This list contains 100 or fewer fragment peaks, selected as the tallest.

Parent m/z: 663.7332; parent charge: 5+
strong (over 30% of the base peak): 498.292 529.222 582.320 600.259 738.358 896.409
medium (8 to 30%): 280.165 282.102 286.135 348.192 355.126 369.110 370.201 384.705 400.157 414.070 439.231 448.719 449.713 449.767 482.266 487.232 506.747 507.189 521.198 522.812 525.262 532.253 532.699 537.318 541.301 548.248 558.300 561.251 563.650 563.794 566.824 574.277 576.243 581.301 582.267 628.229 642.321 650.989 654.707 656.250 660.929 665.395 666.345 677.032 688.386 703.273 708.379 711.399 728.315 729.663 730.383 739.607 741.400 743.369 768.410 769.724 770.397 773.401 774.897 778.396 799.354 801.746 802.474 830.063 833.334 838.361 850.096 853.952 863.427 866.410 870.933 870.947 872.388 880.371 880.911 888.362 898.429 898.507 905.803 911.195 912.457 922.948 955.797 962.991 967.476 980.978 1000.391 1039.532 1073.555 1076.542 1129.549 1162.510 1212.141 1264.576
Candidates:
#1 KLNPEWFDVKPTVGEVTLN(deam)HLPAQAC(cam)GHR 0.75
Neutral mass: 3313.630 Da
Peak labels: 529.222 is y4 | 600.259 is y5 | 728.315 is y6 | 799.354 is y7 | 896.409 is y8 | 448.719 is y8^2 | 738.358 is y13^2 | 880.911 is y16^2 | 980.978 is y18^2 | 582.320 is b5 | 768.410 is b6 | 384.705 is b6^2 | 1129.549 is b9 | 870.947 is b15^2 | 905.803 is b24^3 | 898.429 is b7-17 | 506.747 is b8-18^2 | 1076.542 is b19-17^2 | 286.135 is internal VGE | 548.248 is internal WFDV

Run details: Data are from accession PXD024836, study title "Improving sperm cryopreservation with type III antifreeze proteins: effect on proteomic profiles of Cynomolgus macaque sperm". Sample conditions: organism: Macaca fascicularis; material: sperm. Proteolytic enzyme: trypsin. The instrument was timsTOF Pro.